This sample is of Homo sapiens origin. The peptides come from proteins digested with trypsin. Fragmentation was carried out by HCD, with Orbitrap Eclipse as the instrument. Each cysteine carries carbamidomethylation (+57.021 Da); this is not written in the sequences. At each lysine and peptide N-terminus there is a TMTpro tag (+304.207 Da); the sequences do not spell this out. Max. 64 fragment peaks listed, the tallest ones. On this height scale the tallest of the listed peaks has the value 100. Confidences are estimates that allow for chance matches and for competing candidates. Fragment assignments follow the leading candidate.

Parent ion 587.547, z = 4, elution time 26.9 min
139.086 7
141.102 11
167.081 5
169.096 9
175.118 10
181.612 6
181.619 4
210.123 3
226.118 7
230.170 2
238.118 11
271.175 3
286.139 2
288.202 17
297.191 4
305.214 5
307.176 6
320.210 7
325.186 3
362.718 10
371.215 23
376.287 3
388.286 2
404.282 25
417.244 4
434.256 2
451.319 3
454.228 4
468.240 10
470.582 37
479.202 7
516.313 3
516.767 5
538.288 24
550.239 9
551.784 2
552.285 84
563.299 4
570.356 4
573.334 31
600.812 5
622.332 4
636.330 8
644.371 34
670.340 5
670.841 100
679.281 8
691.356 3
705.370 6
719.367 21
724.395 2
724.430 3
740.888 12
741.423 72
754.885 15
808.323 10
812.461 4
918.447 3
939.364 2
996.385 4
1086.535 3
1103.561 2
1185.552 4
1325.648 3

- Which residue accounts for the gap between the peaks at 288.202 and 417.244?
  Gap 129.042: glutamate (E), residue mass 129.043.

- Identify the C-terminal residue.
  The residue is arginine (R).

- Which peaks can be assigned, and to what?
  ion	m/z
internal PA-CO	141.10
internal PA	169.10
y1	175.12
internal PAG	226.12
y2-NH3	271.18
internal GVE	286.14
y2	288.20
tag ion	305.21
internal PAGV	325.19
y7++	371.22
y3	417.24
b1	434.26
internal PAGVE	454.23
b5++	468.24
y4	516.31
b6++	516.77
b7++	552.29
b2	563.30
y5	573.33
b8++	600.81
a3	622.33
b9++	636.33
y6	644.37
b10-H3PO4++	670.84
b11-H3PO4++	719.37
y7-NH3	724.40
y7	741.42
b12-H3PO4++	754.89
y8	812.46
b5-NH3	918.45
b7-NH3	1086.54
b7	1103.56

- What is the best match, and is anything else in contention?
  EESREPAPAS[Phospho]PAPAGVEIR
Confidence: near certain, 99%
Not ruled out: none close

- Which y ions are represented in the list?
  y1, y2, y3, y4, y5, y6, y7 and y8.

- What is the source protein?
  Isoform LCRMP-4 of Dihydropyrimidinase-related protein 3 (DPYSL3, Q14195-2), residues 93 to 111.